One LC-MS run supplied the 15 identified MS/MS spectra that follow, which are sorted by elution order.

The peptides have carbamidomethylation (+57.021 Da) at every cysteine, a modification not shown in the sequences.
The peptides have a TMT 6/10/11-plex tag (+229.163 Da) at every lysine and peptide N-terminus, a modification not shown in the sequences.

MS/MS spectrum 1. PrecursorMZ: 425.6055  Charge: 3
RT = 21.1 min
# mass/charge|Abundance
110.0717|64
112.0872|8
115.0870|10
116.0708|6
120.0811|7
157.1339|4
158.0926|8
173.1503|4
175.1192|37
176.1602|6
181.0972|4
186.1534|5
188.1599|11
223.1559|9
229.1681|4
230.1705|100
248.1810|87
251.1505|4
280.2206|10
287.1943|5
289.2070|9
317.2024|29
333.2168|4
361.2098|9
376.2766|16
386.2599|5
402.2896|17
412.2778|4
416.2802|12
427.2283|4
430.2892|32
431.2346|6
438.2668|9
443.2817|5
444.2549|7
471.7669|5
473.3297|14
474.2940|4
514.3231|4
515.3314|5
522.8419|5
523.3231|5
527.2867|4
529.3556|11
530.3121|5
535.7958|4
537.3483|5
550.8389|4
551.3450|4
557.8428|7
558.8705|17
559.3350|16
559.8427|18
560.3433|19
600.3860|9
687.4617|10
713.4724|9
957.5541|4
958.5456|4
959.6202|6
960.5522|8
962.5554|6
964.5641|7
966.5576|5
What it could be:
1. MLKPTAR, highly likely, 90%
Modifications: only the fixed ones | Monoisotopic mass: 1273.7946 Da | Precursor mass error: +0.0 ppm | Species: Homo sapiens | Measured neutral mass: 1273.795 Da | Residues whose order the peaks leave open: P4-T5
Ions assigned:
175.1192  y1
444.2549  y4
361.2098  b1
474.2940  b2
416.2802  b3(2+)
515.3314  b5(2+)
158.0926  y1-NH3
427.2283  y4-NH3
333.2168  a1
112.0872  imm. R-NH3
230.1705  cleaved tag

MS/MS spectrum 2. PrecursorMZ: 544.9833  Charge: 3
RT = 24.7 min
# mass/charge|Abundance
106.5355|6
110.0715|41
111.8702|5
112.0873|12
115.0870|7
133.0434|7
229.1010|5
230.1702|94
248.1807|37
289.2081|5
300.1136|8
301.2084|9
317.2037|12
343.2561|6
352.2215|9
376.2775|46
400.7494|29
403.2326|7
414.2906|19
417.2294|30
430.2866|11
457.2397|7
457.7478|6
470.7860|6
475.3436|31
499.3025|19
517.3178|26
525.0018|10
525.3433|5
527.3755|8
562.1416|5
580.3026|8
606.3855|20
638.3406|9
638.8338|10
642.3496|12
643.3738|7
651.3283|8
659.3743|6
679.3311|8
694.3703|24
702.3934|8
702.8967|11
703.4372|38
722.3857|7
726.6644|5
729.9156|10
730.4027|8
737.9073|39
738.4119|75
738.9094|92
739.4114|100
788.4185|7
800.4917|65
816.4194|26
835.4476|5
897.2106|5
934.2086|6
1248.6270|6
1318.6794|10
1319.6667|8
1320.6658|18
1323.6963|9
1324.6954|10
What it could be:
1. SLSCRPPMVK, almost certain, 99%
Modifications: only the fixed ones | Monoisotopic mass: 1631.9257 Da | Precursor mass error: +1.5 ppm | Species: Homo sapiens | Measured neutral mass: 1631.928 Da | Residues whose order the peaks leave open: C4-R5
Ions assigned:
376.2775  y1
475.3436  y2
606.3855  y3
703.4372  y4
352.2215  y4(2+)
800.4917  y5
400.7494  y5(2+)
317.2037  b1
430.2866  b2
517.3178  b3
417.2294  b5(2+)
499.3025  b3-H2O
816.4194  b5-NH3
457.2397  b6-NH3(2+)
289.2081  a1
112.0873  imm. R-NH3
133.0434  imm. C(cam)
230.1702  cleaved tag

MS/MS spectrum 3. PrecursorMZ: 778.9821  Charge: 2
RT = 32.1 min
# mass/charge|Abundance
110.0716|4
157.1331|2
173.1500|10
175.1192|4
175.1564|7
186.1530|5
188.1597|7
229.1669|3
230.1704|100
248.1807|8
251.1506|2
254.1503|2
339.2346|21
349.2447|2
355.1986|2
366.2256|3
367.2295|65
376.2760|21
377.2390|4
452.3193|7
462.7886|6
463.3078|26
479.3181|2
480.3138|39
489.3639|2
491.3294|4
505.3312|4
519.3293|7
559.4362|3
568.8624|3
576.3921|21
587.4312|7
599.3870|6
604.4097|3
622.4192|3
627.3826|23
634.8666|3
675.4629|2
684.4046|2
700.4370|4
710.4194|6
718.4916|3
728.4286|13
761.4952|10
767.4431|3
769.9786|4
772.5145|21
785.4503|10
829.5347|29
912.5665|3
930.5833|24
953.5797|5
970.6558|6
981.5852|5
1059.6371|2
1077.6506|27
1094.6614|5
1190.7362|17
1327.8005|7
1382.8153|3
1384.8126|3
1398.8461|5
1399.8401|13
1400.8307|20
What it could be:
1. HLFTGPVLSK, almost certain, 99%
Modifications: only the fixed ones | Monoisotopic mass: 1555.9492 Da | Precursor mass error: +0.3 ppm | Species: Homo sapiens | Measured neutral mass: 1555.950 Da | Residues whose order the peaks leave open: none
Ions assigned:
376.2760  y1
463.3078  y2
576.3921  y3
675.4629  y4
772.5145  y5
829.5347  y6
930.5833  y7
1077.6506  y8
1190.7362  y9
367.2295  b1
480.3138  b2
627.3826  b3
728.4286  b4
785.4503  b5
1094.6614  b8
912.5665  y7-H2O
1059.6371  y8-H2O
710.4194  b4-H2O
767.4431  b5-H2O
339.2346  a1
452.3193  a2
599.3870  a3
700.4370  a4
769.9786  p-H2O(2+)
254.1503  int. GPV
355.1986  int. TGPV
110.0716  imm. H
230.1704  cleaved tag

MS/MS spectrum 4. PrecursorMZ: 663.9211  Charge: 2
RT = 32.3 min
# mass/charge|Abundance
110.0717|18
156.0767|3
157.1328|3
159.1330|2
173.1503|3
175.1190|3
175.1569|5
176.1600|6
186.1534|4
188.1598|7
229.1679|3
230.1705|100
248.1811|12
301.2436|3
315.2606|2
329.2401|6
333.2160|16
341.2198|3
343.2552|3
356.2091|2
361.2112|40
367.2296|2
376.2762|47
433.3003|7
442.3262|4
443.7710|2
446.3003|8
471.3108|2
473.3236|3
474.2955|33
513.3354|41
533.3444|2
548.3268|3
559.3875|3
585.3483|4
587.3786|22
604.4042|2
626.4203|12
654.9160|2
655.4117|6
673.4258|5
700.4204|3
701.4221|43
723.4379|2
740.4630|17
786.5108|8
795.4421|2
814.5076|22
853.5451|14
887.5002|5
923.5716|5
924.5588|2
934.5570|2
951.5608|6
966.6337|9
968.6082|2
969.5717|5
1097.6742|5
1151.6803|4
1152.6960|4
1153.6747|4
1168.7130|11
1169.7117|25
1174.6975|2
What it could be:
1. MLLNLHK, almost certain, 99%
Modifications: only the fixed ones | Monoisotopic mass: 1325.8259 Da | Precursor mass error: +1.3 ppm | Species: Homo sapiens | Measured neutral mass: 1325.828 Da | Residues whose order the peaks leave open: none
Ions assigned:
376.2762  y1
513.3354  y2
626.4203  y3
740.4630  y4
853.5451  y5
966.6337  y6
361.2112  b1
474.2955  b2
587.3786  b3
701.4221  b4
814.5076  b5
951.5608  b6
723.4379  y4-NH3
333.2160  a1
446.3003  a2
559.3875  a3
673.4258  a4
786.5108  a5
923.5716  a6
654.9160  p-H2O(2+)
655.4117  p-NH3(2+)
341.2198  int. LLN
110.0717  imm. H
230.1705  cleaved tag

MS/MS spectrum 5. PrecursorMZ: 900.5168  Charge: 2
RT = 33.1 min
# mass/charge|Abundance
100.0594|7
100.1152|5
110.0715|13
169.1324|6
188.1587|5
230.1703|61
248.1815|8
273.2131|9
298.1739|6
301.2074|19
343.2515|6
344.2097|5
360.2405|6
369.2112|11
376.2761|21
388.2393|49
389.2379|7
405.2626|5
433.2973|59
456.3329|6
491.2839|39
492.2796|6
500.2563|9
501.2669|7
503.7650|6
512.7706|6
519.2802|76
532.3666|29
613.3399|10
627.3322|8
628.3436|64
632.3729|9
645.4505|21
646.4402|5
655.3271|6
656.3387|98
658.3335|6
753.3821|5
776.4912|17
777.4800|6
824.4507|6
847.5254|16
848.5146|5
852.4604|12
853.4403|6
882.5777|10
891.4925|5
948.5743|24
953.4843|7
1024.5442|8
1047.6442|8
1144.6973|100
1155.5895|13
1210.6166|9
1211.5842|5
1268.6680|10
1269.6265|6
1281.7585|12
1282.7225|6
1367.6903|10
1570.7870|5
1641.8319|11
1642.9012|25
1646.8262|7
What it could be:
1. ASMHPVTAMLVGK, almost certain, 99%
Modifications: only the fixed ones | Monoisotopic mass: 1799.0203 Da | Precursor mass error: -0.7 ppm | Species: Homo sapiens | Measured neutral mass: 1799.019 Da | Residues whose order the peaks leave open: none
Ions assigned:
376.2761  y1
433.2973  y2
532.3666  y3
645.4505  y4
776.4912  y5
847.5254  y6
948.5743  y7
1047.6442  y8
1144.6973  y9
1281.7585  y10
301.2074  b1
388.2393  b2
519.2802  b3
656.3387  b4
852.4604  b6
1024.5442  b8
512.7706  b8(2+)
1155.5895  b9
1268.6680  b10
632.3729  y10-H2O(2+)
501.2669  b3-H2O
273.2131  a1
360.2405  a2
491.2839  a3
628.3436  a4
298.1739  int. PVT
369.2112  int. PVTA
500.2563  int. PVTAM
613.3399  int. PVTAML
110.0715  imm. H
230.1703  cleaved tag

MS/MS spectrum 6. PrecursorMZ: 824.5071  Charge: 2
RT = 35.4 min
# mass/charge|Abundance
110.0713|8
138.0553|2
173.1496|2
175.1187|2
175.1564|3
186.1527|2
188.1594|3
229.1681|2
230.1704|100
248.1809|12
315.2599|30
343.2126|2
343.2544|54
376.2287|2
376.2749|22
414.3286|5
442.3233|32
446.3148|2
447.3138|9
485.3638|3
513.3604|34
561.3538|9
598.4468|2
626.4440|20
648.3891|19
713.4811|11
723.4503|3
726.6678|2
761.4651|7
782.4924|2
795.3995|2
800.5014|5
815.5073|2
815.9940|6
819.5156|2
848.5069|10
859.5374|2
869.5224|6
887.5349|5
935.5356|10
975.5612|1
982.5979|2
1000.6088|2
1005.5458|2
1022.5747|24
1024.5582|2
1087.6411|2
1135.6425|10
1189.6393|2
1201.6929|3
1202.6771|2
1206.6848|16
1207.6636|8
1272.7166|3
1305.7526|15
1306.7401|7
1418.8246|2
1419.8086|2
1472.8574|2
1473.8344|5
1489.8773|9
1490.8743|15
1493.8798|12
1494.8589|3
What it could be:
1. IVALSSSLSNAK, almost certain, 99%
Modifications: only the fixed ones | Monoisotopic mass: 1646.9973 Da | Precursor mass error: +1.4 ppm | Species: Homo sapiens | Measured neutral mass: 1647.000 Da | Residues whose order the peaks leave open: none
Ions assigned:
376.2749  y1
447.3138  y2
561.3538  y3
648.3891  y4
761.4651  y5
848.5069  y6
935.5356  y7
1022.5747  y8
1135.6425  y9
1206.6848  y10
1305.7526  y11
343.2544  b1
442.3233  b2
513.3604  b3
626.4440  b4
713.4811  b5
800.5014  b6
887.5349  b7
1000.6088  b8
1087.6411  b9
1201.6929  b10
1272.7166  b11
1005.5458  y8-NH3
1189.6393  y10-NH3
782.4924  b6-H2O
869.5224  b7-H2O
982.5979  b8-H2O
315.2599  a1
414.3286  a2
485.3638  a3
598.4468  a4
859.5374  a7
815.5073  p-H2O(2+)
815.9940  p-NH3(2+)
230.1704  cleaved tag

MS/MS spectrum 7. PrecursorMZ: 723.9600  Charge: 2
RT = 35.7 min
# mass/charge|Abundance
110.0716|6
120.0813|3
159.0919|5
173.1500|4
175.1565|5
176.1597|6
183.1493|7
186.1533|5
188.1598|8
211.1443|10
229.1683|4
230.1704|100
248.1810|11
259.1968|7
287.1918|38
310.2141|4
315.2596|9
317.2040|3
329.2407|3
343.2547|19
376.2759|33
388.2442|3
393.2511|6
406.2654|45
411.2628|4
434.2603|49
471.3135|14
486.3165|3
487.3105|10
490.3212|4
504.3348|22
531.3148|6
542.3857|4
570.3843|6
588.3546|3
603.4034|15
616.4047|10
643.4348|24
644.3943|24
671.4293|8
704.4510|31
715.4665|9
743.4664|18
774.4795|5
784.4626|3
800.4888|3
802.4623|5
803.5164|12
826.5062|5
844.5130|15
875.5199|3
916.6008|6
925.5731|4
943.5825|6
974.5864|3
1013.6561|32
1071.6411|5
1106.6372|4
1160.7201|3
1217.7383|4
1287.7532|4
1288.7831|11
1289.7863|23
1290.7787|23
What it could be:
1. GFPLVTVQK, almost certain, 99%
Modifications: only the fixed ones | Monoisotopic mass: 1445.9012 Da | Precursor mass error: +2.9 ppm | Species: Homo sapiens | Measured neutral mass: 1445.905 Da | Residues whose order the peaks leave open: none
Ions assigned:
376.2759  y1
504.3348  y2
603.4034  y3
704.4510  y4
803.5164  y5
916.6008  y6
1013.6561  y7
1160.7201  y8
287.1918  b1
434.2603  b2
531.3148  b3
644.3943  b4
743.4664  b5
844.5130  b6
943.5825  b7
1071.6411  b8
487.3105  y2-NH3
826.5062  b6-H2O
925.5731  b7-H2O
259.1968  a1
406.2654  a2
616.4047  a4
715.4665  a5
183.1493  int. PL-CO
211.1443  int. PL
310.2141  int. PLV
411.2628  int. PLVT
120.0813  imm. F
230.1704  cleaved tag

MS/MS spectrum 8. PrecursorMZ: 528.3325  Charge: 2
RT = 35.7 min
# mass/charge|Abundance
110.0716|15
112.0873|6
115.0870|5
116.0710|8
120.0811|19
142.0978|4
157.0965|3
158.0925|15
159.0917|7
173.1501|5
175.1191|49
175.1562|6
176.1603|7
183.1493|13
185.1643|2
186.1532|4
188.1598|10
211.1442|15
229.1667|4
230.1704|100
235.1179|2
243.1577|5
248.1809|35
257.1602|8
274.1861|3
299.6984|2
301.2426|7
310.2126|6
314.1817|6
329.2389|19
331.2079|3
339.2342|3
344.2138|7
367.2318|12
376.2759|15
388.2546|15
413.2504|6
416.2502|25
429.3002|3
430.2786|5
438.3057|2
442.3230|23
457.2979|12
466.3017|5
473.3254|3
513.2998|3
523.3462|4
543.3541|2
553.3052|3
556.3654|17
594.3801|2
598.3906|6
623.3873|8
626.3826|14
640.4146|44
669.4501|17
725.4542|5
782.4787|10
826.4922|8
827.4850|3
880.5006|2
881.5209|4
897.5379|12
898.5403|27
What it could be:
1. WPIVGVR, almost certain, 99%
Modifications: only the fixed ones | Monoisotopic mass: 1054.6490 Da | Precursor mass error: +1.3 ppm | Species: Homo sapiens | Measured neutral mass: 1054.650 Da | Residues whose order the peaks leave open: none
Ions assigned:
175.1191  y1
274.1861  y2
331.2079  y3
430.2786  y4
543.3541  y5
640.4146  y6
416.2502  b1
513.2998  b2
626.3826  b3
725.4542  b4
782.4787  b5
158.0925  y1-NH3
257.1602  y2-NH3
314.1817  y3-NH3
413.2504  y4-NH3
623.3873  y6-NH3
388.2546  a1
598.3906  a3
310.2126  int. PIV
367.2318  int. PIVG
466.3017  int. PIVGV
112.0873  imm. R-NH3
159.0917  imm. W
230.1704  cleaved tag

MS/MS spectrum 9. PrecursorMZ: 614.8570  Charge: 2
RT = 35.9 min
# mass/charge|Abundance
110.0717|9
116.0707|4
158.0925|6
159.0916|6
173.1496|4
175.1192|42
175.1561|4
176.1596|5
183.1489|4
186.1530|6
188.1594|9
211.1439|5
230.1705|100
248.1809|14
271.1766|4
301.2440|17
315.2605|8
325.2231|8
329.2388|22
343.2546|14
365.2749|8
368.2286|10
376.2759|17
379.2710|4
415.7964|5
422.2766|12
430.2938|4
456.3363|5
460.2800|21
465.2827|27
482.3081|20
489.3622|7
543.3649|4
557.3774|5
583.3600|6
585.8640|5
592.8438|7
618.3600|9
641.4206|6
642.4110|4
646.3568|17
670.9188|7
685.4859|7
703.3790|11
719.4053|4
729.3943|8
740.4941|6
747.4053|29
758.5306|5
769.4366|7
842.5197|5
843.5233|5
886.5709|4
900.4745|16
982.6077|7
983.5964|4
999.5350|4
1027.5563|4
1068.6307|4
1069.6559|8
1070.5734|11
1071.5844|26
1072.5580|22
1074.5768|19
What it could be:
1. VMWTPPLR, almost certain, 99%
Modifications: only the fixed ones | Monoisotopic mass: 1227.7001 Da | Precursor mass error: -0.5 ppm | Measured neutral mass: 1227.699 Da | Residues whose order the peaks leave open: P5-L7
Ions assigned:
175.1192  y1
482.3081  y4
583.3600  y5
769.4366  y6
900.4745  y7
329.2388  b1
460.2800  b2
646.3568  b3
747.4053  b4
158.0925  y1-NH3
271.1766  y2-NH3
368.2286  y3-NH3
465.2827  y4-NH3
729.3943  b4-H2O
301.2440  a1
618.3600  a3
159.0916  imm. W
230.1705  cleaved tag

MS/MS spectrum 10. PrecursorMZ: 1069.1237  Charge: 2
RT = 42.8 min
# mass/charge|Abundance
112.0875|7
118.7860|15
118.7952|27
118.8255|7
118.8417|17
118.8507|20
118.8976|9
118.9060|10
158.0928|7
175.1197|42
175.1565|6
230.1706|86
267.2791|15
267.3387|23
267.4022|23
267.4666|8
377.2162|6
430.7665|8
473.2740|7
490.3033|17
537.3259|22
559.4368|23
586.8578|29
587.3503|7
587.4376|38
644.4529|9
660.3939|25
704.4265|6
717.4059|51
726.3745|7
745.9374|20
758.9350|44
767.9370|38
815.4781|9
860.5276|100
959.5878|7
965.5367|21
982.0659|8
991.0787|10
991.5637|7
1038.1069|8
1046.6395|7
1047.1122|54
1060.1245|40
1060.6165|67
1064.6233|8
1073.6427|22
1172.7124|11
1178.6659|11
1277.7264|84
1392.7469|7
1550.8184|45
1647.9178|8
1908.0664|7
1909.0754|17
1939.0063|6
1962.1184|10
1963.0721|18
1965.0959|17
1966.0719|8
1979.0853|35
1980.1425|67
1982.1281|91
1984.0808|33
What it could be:
1. KGTDVNVFNTILTTR, almost certain, 99%
Modifications: only the fixed ones | Monoisotopic mass: 2136.2308 Da | Precursor mass error: +0.9 ppm | Species: Homo sapiens | Measured neutral mass: 2136.233 Da | Residues whose order the peaks leave open: none
Ions assigned:
175.1197  y1
377.2162  y3
490.3033  y4
704.4265  y6
965.5367  y8
1064.6233  y9
1178.6659  y10
1277.7264  y11
1392.7469  y12
1550.8184  y14
587.4376  b1
644.4529  b2
860.5276  b4
959.5878  b5
1073.6427  b6
1172.7124  b7
586.8578  b7(2+)
660.3939  b8(2+)
717.4059  b9(2+)
767.9370  b10(2+)
1647.9178  b11
982.0659  b14(2+)
158.0928  y1-NH3
473.2740  y4-NH3
758.9350  b10-H2O(2+)
815.4781  b11-H2O(2+)
559.4368  a1
1060.1245  p-H2O(2+)
1060.6165  p-NH3(2+)
112.0875  imm. R-NH3
230.1706  cleaved tag

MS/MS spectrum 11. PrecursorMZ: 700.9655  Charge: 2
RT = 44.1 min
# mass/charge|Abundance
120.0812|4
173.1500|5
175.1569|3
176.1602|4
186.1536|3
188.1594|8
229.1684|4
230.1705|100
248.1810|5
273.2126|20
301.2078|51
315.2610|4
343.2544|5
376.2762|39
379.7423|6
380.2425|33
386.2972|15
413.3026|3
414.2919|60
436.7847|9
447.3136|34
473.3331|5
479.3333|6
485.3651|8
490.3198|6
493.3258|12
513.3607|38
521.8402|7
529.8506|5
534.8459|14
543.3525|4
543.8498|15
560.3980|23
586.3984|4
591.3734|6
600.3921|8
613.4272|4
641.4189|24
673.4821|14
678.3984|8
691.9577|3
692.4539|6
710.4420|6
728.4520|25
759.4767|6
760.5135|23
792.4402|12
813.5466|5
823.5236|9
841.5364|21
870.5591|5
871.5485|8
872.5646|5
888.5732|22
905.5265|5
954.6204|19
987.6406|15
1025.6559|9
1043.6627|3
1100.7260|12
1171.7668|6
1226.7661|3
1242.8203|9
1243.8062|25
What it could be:
1. ALVQSLLAK, almost certain, 99%
Modifications: only the fixed ones | Monoisotopic mass: 1399.9168 Da | Precursor mass error: -0.3 ppm | Species: Homo sapiens | Measured neutral mass: 1399.916 Da | Residues whose order the peaks leave open: none
Ions assigned:
376.2762  y1
447.3136  y2
560.3980  y3
673.4821  y4
760.5135  y5
888.5732  y6
987.6406  y7
1100.7260  y8
301.2078  b1
414.2919  b2
513.3607  b3
641.4189  b4
728.4520  b5
841.5364  b6
954.6204  b7
1025.6559  b8
870.5591  y6-H2O
871.5485  y6-NH3
710.4420  b5-H2O
823.5236  b6-H2O
273.2126  a1
386.2972  a2
485.3651  a3
613.4272  a4
813.5466  a6
691.9577  p-H2O(2+)
692.4539  p-NH3(2+)
230.1705  cleaved tag

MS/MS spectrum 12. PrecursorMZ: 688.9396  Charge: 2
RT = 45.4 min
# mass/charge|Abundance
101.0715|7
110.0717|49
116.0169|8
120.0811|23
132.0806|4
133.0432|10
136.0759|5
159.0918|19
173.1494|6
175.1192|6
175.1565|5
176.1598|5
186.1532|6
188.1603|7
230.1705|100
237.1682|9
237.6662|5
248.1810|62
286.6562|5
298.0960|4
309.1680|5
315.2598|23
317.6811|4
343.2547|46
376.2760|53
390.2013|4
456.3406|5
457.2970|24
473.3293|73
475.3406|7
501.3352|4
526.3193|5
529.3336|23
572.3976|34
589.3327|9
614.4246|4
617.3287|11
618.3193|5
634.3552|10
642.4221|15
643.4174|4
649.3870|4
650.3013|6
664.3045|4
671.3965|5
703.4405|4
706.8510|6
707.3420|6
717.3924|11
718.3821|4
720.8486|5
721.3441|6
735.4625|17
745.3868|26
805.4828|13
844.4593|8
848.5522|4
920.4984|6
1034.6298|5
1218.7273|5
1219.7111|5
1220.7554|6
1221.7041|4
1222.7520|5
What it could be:
1. LWIYPVK, almost certain, 99%
Modifications: only the fixed ones | Monoisotopic mass: 1375.8633 Da | Precursor mass error: +0.9 ppm | Measured neutral mass: 1375.865 Da | Residues whose order the peaks leave open: none
Ions assigned:
376.2760  y1
475.3406  y2
572.3976  y3
735.4625  y4
848.5522  y5
1034.6298  y6
343.2547  b1
529.3336  b2
642.4221  b3
805.4828  b4
315.2598  a1
501.3352  a2
614.4246  a3
136.0759  imm. Y
159.0918  imm. W
230.1705  cleaved tag

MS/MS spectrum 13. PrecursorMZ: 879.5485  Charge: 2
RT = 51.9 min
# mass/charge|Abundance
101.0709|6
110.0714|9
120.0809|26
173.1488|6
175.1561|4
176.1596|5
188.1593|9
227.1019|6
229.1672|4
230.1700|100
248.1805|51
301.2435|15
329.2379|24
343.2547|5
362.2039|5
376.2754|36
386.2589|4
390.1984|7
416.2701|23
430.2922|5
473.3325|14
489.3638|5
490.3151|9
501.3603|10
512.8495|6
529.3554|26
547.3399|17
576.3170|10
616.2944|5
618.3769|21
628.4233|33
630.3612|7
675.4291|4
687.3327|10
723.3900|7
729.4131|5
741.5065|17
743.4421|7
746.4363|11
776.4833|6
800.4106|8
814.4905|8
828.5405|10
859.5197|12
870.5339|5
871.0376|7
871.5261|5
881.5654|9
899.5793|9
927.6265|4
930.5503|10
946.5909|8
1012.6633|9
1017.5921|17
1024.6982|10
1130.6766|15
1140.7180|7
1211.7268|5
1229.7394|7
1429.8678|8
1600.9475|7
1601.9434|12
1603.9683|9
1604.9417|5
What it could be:
1. VSLVLSALQAGNK, almost certain, 99%
Modifications: only the fixed ones | Monoisotopic mass: 1757.0817 Da | Precursor mass error: +0.4 ppm | Species: Homo sapiens | Measured neutral mass: 1757.082 Da | Residues whose order the peaks leave open: none
Ions assigned:
376.2754  y1
490.3151  y2
547.3399  y3
618.3769  y4
746.4363  y5
859.5197  y6
930.5503  y7
1017.5921  y8
1130.6766  y9
1229.7394  y10
1429.8678  y12
329.2379  b1
416.2701  b2
529.3554  b3
628.4233  b4
741.5065  b5
828.5405  b6
899.5793  b7
1012.6633  b8
1140.7180  b9
729.4131  y5-NH3
1211.7268  y10-H2O
881.5654  b7-H2O
301.2435  a1
501.3603  a3
870.5339  p-H2O(2+)
871.0376  p-NH3(2+)
101.0709  imm. Q
230.1700  cleaved tag

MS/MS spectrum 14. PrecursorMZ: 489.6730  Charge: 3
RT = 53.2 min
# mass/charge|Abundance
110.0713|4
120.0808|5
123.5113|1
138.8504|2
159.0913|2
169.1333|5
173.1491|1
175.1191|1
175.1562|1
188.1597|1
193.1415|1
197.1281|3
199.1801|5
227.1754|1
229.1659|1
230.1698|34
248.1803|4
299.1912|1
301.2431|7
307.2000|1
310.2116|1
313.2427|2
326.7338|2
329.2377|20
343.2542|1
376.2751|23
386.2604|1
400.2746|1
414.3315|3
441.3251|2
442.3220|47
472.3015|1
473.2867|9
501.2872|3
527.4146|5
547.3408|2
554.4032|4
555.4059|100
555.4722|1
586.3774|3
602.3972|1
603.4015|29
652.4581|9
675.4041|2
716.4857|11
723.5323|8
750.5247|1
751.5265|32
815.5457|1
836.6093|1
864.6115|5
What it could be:
1. VLLPVLLNK, almost certain, 99%
Modifications: only the fixed ones | Monoisotopic mass: 1466.0002 Da | Precursor mass error: -2.0 ppm | Species: Homo sapiens | Measured neutral mass: 1465.997 Da | Residues whose order the peaks leave open: L7-N8
Ions assigned:
376.2751  y1
603.4015  y3
716.4857  y4
329.2377  b1
442.3220  b2
555.4059  b3
652.4581  b4
751.5265  b5
864.6115  b6
473.2867  y2-NH3
586.3774  y3-NH3
301.2431  a1
414.3315  a2
527.4146  a3
723.5323  a5
169.1333  int. PV-CO
197.1281  int. PV
199.1801  int. LL-CO
227.1754  int. LL
310.2116  int. LPV
230.1698  cleaved tag

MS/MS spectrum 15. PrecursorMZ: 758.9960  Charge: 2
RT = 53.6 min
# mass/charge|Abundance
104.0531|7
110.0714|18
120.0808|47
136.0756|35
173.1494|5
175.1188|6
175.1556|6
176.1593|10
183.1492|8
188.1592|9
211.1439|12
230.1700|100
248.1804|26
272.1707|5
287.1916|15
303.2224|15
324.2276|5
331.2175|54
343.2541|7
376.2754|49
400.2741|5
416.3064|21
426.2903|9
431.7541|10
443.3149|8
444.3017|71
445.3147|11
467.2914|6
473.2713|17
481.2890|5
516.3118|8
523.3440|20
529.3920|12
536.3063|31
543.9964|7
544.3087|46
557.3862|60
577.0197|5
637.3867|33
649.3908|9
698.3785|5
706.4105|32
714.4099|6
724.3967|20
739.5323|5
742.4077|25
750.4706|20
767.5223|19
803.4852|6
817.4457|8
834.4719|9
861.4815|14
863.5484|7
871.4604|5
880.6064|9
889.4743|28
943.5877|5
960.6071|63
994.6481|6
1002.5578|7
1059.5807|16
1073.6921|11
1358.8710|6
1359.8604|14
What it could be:
1. TILPLINFK, almost certain, 99%
Modifications: only the fixed ones | Monoisotopic mass: 1515.9794 Da | Precursor mass error: -1.3 ppm | Species: Homo sapiens | Measured neutral mass: 1515.977 Da | Residues whose order the peaks leave open: none
Ions assigned:
376.2754  y1
523.3440  y2
637.3867  y3
750.4706  y4
863.5484  y5
960.6071  y6
1073.6921  y7
331.2175  b1
444.3017  b2
557.3862  b3
767.5223  b5
880.6064  b6
994.6481  b7
943.5877  y6-NH3
426.2903  b2-H2O
303.2224  a1
416.3064  a2
529.3920  a3
739.5323  a5
183.1492  int. LP-CO
211.1439  int. LP
324.2276  int. ILP
120.0808  imm. F
230.1700  cleaved tag

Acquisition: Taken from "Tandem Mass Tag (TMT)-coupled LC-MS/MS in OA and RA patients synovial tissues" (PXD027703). Sample source (organism): Homo sapiens. Conditions of this sample: run type: fraction series; material: synovial tissue; mixed groups: rheumatoid arthritis pools and osteoarthritis pools; extract: high pH reversed-phase peptide fraction. The proteins had been digested by trypsin. MS2 spectra: HCD, acquired on Q Exactive.